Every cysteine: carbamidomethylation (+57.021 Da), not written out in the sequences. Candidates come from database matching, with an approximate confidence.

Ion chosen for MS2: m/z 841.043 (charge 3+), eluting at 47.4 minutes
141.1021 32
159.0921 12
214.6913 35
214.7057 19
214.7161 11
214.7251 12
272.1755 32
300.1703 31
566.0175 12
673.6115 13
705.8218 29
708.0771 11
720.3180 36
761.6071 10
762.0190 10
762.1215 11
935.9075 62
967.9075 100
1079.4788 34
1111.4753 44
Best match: IWSTVPTDEEDEM(+15.99)EEATNRPR (confidence 0.60)
Observed mass: 2520.107 Da
Peak annotations:
Imm-W	159.0921
y2	272.1755
b2	300.1703
y16-CH4SO++	935.9075
y16++	967.9075
y19-CH4SO++	1079.4788
y19++	1111.4753

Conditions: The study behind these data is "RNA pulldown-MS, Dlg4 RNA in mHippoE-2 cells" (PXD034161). This one is from Mus musculus. Sample conditions: strain: mHippoE-2; material: hippocampal cell line lysate; extract: RNA pulldown, streptavidin-agarose, biotin elution. Enzymatic digestion was performed using trypsin. Measurements were performed with Q Exactive HF as the instrument.